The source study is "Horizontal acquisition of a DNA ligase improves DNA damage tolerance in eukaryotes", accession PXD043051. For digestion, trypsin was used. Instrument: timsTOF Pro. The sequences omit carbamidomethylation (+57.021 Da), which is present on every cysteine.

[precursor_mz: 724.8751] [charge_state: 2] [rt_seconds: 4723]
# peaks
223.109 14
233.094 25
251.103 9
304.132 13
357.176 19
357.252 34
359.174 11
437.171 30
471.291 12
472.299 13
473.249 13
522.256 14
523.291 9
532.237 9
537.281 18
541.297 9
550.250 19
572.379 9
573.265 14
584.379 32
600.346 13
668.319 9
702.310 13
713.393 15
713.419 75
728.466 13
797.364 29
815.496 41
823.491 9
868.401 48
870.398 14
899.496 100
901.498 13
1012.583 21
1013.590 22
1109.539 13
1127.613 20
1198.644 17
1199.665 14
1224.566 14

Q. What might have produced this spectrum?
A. YSADLWELNPLK
Estimated probability: 0.99
Alternatives: none in contention

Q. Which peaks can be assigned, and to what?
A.
357.252	y3
471.291	y4
584.379	y5
713.419	y6
899.496	y7
1012.583	y8
1127.613	y9
1198.644	y10
251.103	b2
437.171	b4
550.250	b5
233.094	b2-18
304.132	b3-18
532.237	b5-18
223.109	a2
522.256	a5
357.176	internal ELN
1013.590	y8 M+1

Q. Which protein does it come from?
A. Fibronectin type-III domain-containing protein (EDS130_LOCUS31428, A0A815ELN9, Adineta ricciae), residues 94 to 105 (shared; other genes: 9).

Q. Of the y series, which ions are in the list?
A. y3, y4, y5, y6, y7, y8, y9 and y10.